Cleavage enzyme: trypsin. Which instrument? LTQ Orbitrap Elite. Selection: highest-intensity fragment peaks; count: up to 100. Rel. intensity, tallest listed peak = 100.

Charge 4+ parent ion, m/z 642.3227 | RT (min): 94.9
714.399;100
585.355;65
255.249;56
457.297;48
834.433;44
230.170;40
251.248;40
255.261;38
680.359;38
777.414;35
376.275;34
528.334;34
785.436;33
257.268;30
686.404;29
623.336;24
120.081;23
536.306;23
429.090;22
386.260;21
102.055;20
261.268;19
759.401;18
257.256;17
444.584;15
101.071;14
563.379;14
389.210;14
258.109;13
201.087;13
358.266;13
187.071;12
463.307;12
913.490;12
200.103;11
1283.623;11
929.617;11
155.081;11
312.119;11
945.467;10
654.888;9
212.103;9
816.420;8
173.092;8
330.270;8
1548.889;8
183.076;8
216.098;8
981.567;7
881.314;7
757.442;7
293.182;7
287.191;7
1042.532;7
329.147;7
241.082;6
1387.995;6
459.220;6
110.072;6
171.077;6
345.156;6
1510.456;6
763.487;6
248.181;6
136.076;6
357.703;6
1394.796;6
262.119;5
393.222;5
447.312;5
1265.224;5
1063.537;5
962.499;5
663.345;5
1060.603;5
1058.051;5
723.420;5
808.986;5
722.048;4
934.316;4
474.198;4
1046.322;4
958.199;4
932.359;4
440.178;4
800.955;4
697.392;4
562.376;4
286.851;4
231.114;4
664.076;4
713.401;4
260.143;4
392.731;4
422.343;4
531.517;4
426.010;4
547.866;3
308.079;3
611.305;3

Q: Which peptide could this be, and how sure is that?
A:
  [+229.1629]-GVAAGEAQEAEFNTQGPGSC[+57.0215]K[+229.1629] | 0.99

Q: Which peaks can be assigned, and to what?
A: 101.071 Q immonium, 102.055 E immonium, 120.081 F immonium, 155.081 GP internal, 173.092 EA-CO internal, 183.076 EA-H2O internal, 187.071 GE internal, 200.103 AQ internal, 201.087 EA internal, 212.103 GPG internal, 216.098 NT internal, 230.170 intact tag, 258.109 QE internal, 260.143 y2-NH3++, 262.119 FN internal, 287.191 b1, 329.147 EAQ internal, 358.266 a2, 376.275 y1, 386.260 b2, 389.210 y5++, 457.297 b3, 528.334 b4, 536.306 y2, 585.355 b5, 623.336 y3, 680.359 y4, 686.404 a6, 714.399 b6, 757.442 a7, 759.401 y5-H2O, 777.414 y5, 785.436 b7, 816.420 y6-H2O, 834.433 y6, 913.490 b8, 945.467 y7-NH3, 962.499 y7, 1042.532 b9, 1063.537 y8

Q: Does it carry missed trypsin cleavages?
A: No missed sites.

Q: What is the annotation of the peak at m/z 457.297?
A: Ion b3 is the peak at m/z 457.297: the first 3 residues (GVA), charge 1+.

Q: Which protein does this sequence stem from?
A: Hydroxysteroid (17-beta) dehydrogenase 14 (A0A3Q2D2X1), residues 40 to 60 (other genes whose proteins hold it: 1).